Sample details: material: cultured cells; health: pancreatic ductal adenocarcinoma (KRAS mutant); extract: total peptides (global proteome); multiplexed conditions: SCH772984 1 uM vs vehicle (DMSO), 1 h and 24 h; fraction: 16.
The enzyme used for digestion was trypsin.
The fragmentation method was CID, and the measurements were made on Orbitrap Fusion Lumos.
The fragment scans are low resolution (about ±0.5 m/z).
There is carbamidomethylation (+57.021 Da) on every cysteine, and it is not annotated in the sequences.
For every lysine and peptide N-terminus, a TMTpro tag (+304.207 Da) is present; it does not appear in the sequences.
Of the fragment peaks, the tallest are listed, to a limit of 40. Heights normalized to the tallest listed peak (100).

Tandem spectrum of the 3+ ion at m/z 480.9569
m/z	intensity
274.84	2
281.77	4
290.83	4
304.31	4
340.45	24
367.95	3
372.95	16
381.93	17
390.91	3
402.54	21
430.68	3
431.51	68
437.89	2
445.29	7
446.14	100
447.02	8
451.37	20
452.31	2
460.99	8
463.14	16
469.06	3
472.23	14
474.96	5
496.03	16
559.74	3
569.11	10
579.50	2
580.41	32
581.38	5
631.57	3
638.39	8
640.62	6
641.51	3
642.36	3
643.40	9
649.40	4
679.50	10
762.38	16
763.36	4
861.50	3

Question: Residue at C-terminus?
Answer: K, that is, lysine.

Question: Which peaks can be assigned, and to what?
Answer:
431.51  b5^2
580.41  y2
340.45  y3^2
451.37  y1
381.93  b4^2
372.95  b4-18^2
762.38  b4
496.03  b6^2
679.50  y3
581.38  y2 M+1
290.83  y2^2
763.36  b4 M+1
649.40  b3
861.50  b5
452.31  y1 M+1

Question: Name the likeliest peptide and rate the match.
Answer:
1. EQSIVEK	highly likely, 85%

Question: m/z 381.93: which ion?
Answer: Assignment for m/z 381.93: b4^2, i.e. the first 4 residues (EQSI), charge 2+.

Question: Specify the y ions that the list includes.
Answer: y1, y2 and y3.

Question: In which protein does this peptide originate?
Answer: N(6)-adenosine-methyltransferase catalytic subunit METTL3 (METTL3, Q86U44), residues 257 to 263.

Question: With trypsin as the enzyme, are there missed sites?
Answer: None present.